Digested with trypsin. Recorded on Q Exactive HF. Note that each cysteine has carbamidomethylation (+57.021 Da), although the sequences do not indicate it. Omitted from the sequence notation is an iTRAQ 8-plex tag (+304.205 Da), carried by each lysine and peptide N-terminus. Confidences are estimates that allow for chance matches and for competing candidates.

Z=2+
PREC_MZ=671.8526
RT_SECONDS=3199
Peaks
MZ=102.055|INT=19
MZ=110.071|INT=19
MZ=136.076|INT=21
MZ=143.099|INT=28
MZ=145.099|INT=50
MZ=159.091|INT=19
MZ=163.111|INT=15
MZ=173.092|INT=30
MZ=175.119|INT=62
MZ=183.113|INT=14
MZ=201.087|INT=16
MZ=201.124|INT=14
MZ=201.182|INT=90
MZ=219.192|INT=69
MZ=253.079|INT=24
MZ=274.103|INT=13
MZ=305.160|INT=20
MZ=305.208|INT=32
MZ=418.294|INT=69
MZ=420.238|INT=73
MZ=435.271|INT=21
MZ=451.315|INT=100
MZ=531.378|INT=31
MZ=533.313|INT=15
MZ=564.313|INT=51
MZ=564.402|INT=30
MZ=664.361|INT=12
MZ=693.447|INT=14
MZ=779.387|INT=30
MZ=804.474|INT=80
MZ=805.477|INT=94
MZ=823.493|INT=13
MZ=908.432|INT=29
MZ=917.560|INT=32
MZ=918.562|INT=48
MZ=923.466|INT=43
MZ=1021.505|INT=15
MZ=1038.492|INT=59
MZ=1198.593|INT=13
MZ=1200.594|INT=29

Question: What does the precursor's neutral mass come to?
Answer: From (m/z − 1.00728) × 2 we get 1341.691 Da.

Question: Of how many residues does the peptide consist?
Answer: The peptide has 8 residues.

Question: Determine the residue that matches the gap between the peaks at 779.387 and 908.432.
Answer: A gap of 129.045 fits glutamate (E), residue mass 129.043.

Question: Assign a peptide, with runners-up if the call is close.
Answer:
1. DLMN(+0.98)EIFR (confidence 99%)

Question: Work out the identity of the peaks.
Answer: 420.238 = b1, 175.119 = y1, 564.313 = y4, 923.466 = y7, 779.387 = b4, 908.432 = b5, 435.271 = y3, 305.160 = y2-NH3, 102.055 = imm E, 1021.505 = b6, 533.313 = b2, 664.361 = b3

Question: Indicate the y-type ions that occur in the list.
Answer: y1, y3, y4 and y7.

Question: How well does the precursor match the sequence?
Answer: m/z (calc) = 671.8525; error = +0.1 ppm.

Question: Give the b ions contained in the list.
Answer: b1, b2, b3, b4, b5 and b6.

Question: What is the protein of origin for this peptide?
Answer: Uncharacterized protein (C7M84_015839, A0A3R7SLQ6), residues 160 to 167.